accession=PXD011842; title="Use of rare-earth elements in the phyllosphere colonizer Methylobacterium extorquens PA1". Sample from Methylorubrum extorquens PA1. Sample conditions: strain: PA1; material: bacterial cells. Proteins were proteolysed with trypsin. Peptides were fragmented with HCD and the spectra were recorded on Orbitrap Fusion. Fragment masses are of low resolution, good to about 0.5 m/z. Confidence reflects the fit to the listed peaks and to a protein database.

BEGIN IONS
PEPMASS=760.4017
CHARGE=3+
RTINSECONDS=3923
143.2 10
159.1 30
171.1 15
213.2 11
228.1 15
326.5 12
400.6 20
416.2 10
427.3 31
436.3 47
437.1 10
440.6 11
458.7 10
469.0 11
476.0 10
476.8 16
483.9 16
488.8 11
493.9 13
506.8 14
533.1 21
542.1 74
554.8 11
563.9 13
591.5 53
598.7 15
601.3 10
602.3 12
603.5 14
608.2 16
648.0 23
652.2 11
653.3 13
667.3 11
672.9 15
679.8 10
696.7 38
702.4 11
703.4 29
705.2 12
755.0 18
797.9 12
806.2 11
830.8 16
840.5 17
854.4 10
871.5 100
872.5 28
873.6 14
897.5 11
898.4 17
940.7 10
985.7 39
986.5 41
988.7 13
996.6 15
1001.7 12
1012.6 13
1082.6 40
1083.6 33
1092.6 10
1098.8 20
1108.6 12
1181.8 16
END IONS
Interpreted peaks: {"y4": 416.2, "y6": 602.3, "y7": 703.4, "y9": 871.5, "y9++": 436.3, "y10": 985.7, "y11": 1098.8, "b9": 898.4, "b11": 1082.6, "b11++": 542.1, "b12": 1181.8, "b12++": 591.5, "b13++": 648.0, "b14++": 705.2, "b11-H2O++": 533.1, "imm(W)": 159.1, "y9 iso1": 872.5, "b11 iso1": 1083.6}
Candidates, best first:
#1 WRPGGGGETLAVLNPATGEAIGR - 0.90
Formula: C99H159N31O31 | Intensity explained: 48% | Bond coverage: 8 of 22 | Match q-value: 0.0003 | Measured neutral mass: 2278.183 Da | Residues the ladder does not order: W1-T9, L10-A11, P15-A16, G18-E19, A20-R23